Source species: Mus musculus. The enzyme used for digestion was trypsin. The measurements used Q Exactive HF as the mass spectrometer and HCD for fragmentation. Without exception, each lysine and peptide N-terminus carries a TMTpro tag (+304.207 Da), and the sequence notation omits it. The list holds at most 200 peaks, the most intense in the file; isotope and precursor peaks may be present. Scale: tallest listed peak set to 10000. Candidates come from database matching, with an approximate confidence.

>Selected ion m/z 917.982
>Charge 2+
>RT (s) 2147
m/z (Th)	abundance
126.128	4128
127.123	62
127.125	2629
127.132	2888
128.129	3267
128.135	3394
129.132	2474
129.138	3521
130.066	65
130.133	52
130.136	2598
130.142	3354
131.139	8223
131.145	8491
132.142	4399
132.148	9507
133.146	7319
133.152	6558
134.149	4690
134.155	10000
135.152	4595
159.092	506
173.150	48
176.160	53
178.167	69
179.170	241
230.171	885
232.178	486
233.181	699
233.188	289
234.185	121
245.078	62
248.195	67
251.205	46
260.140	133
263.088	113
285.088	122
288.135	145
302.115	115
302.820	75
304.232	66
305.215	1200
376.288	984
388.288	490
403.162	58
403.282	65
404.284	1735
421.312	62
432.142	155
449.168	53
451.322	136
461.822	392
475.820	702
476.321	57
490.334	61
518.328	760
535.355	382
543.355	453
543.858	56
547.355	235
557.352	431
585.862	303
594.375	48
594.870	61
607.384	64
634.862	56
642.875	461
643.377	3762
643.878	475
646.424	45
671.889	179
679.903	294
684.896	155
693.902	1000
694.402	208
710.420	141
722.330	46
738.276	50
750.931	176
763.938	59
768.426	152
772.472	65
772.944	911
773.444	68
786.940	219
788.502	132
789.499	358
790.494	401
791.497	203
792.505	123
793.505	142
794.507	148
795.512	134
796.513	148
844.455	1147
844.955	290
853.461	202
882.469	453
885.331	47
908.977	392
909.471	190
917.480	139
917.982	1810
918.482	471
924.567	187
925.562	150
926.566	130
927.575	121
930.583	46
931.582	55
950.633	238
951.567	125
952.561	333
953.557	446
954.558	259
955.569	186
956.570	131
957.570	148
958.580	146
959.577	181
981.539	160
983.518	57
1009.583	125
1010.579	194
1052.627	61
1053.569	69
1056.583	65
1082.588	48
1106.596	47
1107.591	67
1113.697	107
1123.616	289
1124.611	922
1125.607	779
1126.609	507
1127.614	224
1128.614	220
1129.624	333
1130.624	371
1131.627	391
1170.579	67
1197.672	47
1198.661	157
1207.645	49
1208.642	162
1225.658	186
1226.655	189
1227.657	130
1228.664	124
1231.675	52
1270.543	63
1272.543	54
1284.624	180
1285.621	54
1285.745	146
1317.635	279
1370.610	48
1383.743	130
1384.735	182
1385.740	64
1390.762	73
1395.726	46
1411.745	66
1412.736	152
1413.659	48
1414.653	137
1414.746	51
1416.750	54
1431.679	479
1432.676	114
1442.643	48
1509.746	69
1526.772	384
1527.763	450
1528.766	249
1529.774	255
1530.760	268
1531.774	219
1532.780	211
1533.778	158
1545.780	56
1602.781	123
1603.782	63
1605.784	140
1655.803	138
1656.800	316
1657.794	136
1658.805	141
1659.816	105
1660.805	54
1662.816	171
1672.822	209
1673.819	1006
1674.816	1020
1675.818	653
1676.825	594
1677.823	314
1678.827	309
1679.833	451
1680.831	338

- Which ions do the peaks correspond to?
  y2 = 263.088, y3 = 449.168, y7 = 885.331, y8 = 1317.635, y9 = 1431.679, b1 = 404.284, b2 = 518.328, b3 = 950.633, b4 = 1113.697, b5++ = 585.862, b6 = 1285.745, b6++ = 643.377, b7++ = 693.902, b8++ = 786.940, b9++ = 844.455, y2-H2O = 245.078, y9-H2O = 1413.659, y9-NH3 = 1414.653, b6-NH3++ = 634.862, b7-H2O++ = 684.896, a1 = 376.288, a2 = 490.334, precursor-H2O++ = 908.977, precursor++ = 917.982, int DTW = 403.162, int NKY = 710.420, int KYGD = 768.426, W immonium = 159.092, cleaved tag = 305.215, tag reporter = 126.128, tag reporter = 127.123, tag reporter = 127.125, tag reporter = 127.132, tag reporter = 128.129, tag reporter = 128.135, tag reporter = 129.132, tag reporter = 129.138, tag reporter = 130.133, tag reporter = 130.136, tag reporter = 130.142, tag reporter = 131.139, tag reporter = 131.145, tag reporter = 132.142, tag reporter = 132.148, tag reporter = 133.146, tag reporter = 133.152, tag reporter = 134.149, tag reporter = 134.155, tag reporter = 135.152, b6++ 13C = 643.878, b7++ 13C = 694.402, b9++ 13C = 844.955, precursor-H2O++ 13C = 909.471, precursor++ 13C = 918.482, y9 13C = 1432.676

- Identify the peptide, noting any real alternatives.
  1. VNKYGDTWDE (confidence 0.99)

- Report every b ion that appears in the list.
  b1, b2, b3, b4, b5, b6, b7, b8 and b9.

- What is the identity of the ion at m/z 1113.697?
  The ion b4 gives the peak at m/z 1113.697; it corresponds to the first 4 residues (VNKY), charge 1+.

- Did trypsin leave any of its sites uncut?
  1 in total, after K3.

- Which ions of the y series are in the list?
  y2, y3, y7, y8 and y9.